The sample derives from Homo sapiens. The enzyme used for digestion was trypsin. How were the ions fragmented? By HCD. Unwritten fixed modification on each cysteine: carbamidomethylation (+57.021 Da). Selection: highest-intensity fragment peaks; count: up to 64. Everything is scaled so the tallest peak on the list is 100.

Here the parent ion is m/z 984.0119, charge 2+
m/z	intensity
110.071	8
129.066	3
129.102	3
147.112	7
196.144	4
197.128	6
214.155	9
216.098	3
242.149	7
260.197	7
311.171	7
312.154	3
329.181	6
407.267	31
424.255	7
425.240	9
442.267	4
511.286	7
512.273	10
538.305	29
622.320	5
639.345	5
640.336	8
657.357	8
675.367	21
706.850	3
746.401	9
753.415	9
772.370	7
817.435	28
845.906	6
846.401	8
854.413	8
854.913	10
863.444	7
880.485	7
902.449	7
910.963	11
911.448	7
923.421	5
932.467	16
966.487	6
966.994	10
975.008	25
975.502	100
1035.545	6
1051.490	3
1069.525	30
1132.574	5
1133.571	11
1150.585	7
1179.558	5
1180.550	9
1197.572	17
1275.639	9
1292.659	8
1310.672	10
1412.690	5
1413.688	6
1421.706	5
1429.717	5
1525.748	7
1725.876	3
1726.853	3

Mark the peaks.
y1 +K 147.112, y2 +I 260.197, y3 +F 407.267, y4 +M 538.305, y5 +H 675.367, y6 +A 746.401, y7 +A 817.435, y8 +D 932.467, y9 +H 1069.525, y10 +Q 1197.572, y11 +L 1310.672, y13 +SQ 1525.748, y15 +SL 1725.876, y15^2 863.444, b2 +QI 242.149, b3 +S 329.181, b4 +L 442.267, b6 +SQ 657.357, b9 +LQH 1035.545, b10 +D 1150.585, b12 +AA 1292.659, b13 +H 1429.717, b15^2 +MF 854.413, b16^2 +I 910.963, y1-18 129.102, y10-18 1179.558, y10-17 1180.550, y12-17 1421.706, b3-18 311.171, b3-17 312.154, b4-18 424.255, b4-17 425.240, b5-18 511.286, b5-17 512.273, b6-18 639.345, b6-17 640.336, b7-17 753.415, b8-18 880.485, b10-18 1132.574, b10-17 1133.571, b12-17 1275.639, b13-17 1412.690, b13-17^2 706.850, b14-17^2 772.370, b15-17^2 845.906, b16-17^2 902.449, a2 214.155, precursor-18^2 975.008, precursor-17^2 975.502, int SQ 216.098, imm H 110.071, b15-17^2 M+1 846.401, b15^2 M+1 854.913, b13-17 M+1 1413.688

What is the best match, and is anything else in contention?
1. QISLSQLQHDAAHMFIK, probability 99%

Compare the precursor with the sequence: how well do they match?
Calculated m/z: 984.0120; error: -0.1 ppm.

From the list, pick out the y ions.
y1, y2, y3, y4, y5, y6, y7, y8, y9, y10, y11, y13 and y15.

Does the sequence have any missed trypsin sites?
None were missed.